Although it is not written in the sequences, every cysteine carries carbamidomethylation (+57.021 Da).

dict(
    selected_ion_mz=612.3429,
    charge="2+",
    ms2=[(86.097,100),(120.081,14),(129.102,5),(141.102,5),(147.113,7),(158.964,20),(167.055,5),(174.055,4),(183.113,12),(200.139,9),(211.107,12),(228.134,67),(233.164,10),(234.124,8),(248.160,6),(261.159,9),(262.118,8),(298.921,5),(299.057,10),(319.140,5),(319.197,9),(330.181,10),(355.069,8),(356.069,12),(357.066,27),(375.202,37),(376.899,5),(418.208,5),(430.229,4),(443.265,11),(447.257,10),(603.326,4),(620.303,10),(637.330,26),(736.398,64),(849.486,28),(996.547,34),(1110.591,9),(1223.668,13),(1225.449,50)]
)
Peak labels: 147.11 -> y1+ | 248.16 -> y2+ | 319.20 -> y3+ | 447.26 -> y4+ | 637.33 -> y5+ | 736.40 -> y6+ | 849.49 -> y7+ | 996.55 -> y8+ | 1110.59 -> y9+ | 228.13 -> b2+ | 375.20 -> b3+ | 129.10 -> y1-H2O+ | 430.23 -> y4-NH3+ | 620.30 -> y5-NH3+ | 211.11 -> b2-NH3+ | 200.14 -> a2+ | 1223.67 -> precursor+ | 233.16 -> int(FI-CO) | 234.12 -> int(NF-CO) | 261.16 -> int(FI) | 262.12 -> int(NF) | 319.14 -> int(W[Trp->Kynurenin]Q) | 418.21 -> int(VW[Trp->Kynurenin]Q) | 86.10 -> imm L/I | 120.08 -> imm F
Best candidate: INFIVW[Trp->Kynurenin]QATK
Assignment confidence: 90%
Elemental formula: C58H90N14O15 | Monoisotopic mass: 1222.6710 Da | Explained intensity: 73% | Cleavages seen: 9 of 9 | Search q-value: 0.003 | Source protein: Uncharacterized protein (NCAV_0122, A0A2K5ANV6) | Location: 111-120 | Species: Candidatus Nitrosocaldus

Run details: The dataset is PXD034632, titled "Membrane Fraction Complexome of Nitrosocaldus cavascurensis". Species: Candidatus Nitrosocaldus cavascurensis. The study investigates the subunit composition of the archaeal ammonia monooxygenase (AMO) complex using blue-native PAGE complexome profiling of membrane protein complexes. This dataset covers the thermophilic ammonia-oxidizing archaeon Nitrosocaldus cavascurensis, grown as a bioreactor batch culture; selected gel bands from one membrane preparation were analysed by mass spectrometry. Digestion protease: trypsin. For these measurements the instrument was Q Exactive HF. The software merged each recognised isotope cluster into one peak at charge 1.